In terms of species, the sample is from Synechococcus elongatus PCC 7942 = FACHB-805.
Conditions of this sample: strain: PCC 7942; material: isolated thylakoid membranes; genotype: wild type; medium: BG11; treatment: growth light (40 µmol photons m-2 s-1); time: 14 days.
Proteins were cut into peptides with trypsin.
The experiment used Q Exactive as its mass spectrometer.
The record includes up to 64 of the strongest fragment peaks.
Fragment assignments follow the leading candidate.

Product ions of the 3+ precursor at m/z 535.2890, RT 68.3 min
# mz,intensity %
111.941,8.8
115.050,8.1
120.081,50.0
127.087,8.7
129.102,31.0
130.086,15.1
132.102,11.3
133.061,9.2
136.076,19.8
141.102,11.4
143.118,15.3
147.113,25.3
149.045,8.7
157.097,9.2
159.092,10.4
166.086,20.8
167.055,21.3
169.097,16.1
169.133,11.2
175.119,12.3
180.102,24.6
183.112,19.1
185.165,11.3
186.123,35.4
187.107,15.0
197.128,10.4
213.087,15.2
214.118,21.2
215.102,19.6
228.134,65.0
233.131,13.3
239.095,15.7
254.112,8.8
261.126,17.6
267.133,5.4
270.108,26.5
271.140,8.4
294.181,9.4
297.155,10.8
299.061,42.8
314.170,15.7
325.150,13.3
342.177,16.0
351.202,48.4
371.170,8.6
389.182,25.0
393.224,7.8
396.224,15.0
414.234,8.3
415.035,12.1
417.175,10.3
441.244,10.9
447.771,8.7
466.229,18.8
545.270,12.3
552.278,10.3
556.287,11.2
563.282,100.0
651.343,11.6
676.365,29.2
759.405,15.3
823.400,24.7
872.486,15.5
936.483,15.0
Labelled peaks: {"y1 +K": 147.113, "y2 +F": 294.181, "y3 +G": 351.202, "y4 +D": 466.229, "y5 +P": 563.282, "y6 +L": 676.365, "y7 +M[Oxidation]": 823.400, "y8 +L": 936.483, "b2 +GG": 115.050, "b3 +L": 228.134, "b4 +N": 342.177, "b5 +V": 441.244, "y1-H2O": 129.102, "y1-NH3": 130.086, "y5-H2O": 545.270, "y7-CH4SO": 759.405, "y8-CH4SO": 872.486, "b4-NH3": 325.150, "b7-NH3": 552.278, "b8-NH3": 651.343, "internal-VG": 157.097, "internal-NV-CO": 186.123, "internal-PD": 213.087, "internal-NV": 214.118, "internal-LM[Oxidation]-CO": 233.131, "internal-LM[Oxidation]": 261.126, "internal-PDG": 270.108, "internal-NVG": 271.140, "internal-PDGF": 417.175, "Imm-F": 120.081}
Leading candidate: GGLNVGAVLM[Oxidation]LPDGFK 0.99
Mods: oxidation on M10
Formula: C72H118N18O21S
Monoisotopic mass: 1602.8440 Da
Precursor error: +0.8 ppm
Intensity explained: 59%
Bond coverage: 12 of 15
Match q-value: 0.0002
Protein: Cytochrome f (petA, Q31NV8)
Position in protein: 108-123
Residues whose order the peaks leave open: G6-V8